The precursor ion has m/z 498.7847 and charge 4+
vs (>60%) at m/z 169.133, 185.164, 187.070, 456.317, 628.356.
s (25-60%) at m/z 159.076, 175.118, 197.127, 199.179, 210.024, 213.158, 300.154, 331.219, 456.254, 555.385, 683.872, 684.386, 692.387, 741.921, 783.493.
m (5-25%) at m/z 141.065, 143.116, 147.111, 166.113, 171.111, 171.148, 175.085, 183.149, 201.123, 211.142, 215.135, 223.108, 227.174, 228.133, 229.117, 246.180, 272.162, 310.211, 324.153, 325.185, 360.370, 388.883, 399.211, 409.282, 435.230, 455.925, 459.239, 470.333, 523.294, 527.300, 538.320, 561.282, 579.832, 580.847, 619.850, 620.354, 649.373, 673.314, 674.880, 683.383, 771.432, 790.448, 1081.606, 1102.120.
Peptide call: GELLPVQPLKAESALDRR - 99%
Modifications: none; Molecular formula: C87H150N26O27; Monoisotopic mass: 1991.1164 Da; Precursor error: -3.3 ppm; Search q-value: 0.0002; From protein: Small ribosomal subunit protein uS3 (rpsC, A0A0K2G9M2); Position in protein: 204-221; Order not shown by the fragments: G1-E2, A11-D16
Annotated peaks: 175.118: y1, 331.219: y2, 166.113: y2 2+, 459.239: y8 2+, 523.294: y9 2+, 579.832: y10 2+, 628.356: y11 2+, 692.387: y12 2+, 741.921: y13 2+, 790.448: y14 2+, 527.300: y14 3+, 187.070: b2, 300.154: b3, 619.850: y11-NH3 2+, 683.383: y12-H2O 2+, 683.872: y12-NH3 2+, 159.076: a2, 272.162: a3, 310.211: internal LPV, 325.185: internal PVQ, 456.254: internal ALDR, 620.354: y11-NH3 2+ isotope

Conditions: Material from Nitrospira moscoviensis was analysed. Conditions of this sample: run type: fraction series; strain: M-1; genome: NZ_CP011801.1; material: cells; medium: NOB mineral salts medium with nitrite; setting: membrane bioreactor, steady state; extract: soluble protein fraction, high pH reversed-phase fractionated; fraction: high pH fraction 5. The proteins underwent trypsin digestion. These spectra were measured on Q Exactive.